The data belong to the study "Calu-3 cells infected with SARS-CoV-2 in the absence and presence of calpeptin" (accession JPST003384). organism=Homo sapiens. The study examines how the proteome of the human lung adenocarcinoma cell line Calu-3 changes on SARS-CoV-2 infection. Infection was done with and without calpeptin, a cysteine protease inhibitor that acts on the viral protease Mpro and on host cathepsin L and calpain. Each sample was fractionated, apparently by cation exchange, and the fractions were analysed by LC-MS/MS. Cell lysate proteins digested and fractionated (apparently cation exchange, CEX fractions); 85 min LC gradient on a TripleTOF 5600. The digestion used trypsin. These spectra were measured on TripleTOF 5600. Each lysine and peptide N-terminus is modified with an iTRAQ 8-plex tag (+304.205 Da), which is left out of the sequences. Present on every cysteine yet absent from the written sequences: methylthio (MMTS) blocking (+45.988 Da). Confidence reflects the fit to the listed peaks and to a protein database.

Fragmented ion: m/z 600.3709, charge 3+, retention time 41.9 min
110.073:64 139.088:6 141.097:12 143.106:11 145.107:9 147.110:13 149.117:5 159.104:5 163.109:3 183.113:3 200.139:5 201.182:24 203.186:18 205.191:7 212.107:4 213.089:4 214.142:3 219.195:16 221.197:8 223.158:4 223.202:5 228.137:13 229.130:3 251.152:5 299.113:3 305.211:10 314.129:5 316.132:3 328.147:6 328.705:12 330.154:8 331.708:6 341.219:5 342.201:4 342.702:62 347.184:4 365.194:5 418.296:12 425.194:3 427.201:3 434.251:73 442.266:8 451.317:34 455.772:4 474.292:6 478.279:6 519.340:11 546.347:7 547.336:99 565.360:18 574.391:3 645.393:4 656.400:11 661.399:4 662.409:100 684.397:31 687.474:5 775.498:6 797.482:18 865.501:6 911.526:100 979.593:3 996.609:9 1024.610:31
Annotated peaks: 451.317 [y1]; 565.360 [y2]; 662.409 [y3]; 331.708 [y3 2+]; 775.498 [y4]; 434.251 [b1]; 547.336 [b2]; 684.397 [b3]; 342.702 [b3 2+]; 797.482 [b4]; 911.526 [b5]; 1024.610 [b6]; 645.393 [y3-NH3]; 519.340 [a2]; 656.400 [a3]; 996.609 [a6]; 251.152 [internal LH]; 341.219 [internal INL]; 365.194 [internal HIN]; 478.279 [internal LHIN]; 110.073 [imm(H)]; 305.211 [intact tag]
First choice: ELHINLIPNK (prob. 99%)
Modifications: only the fixed ones | Chemical formula: C68[13C]14H139N21[15N]2O21 | Monoisotopic mass: 1798.0926 Da | Precursor error: -1.0 ppm | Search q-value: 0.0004 | Precursor neutral mass: 1798.091 Da | Order not fixed by the main ion series: none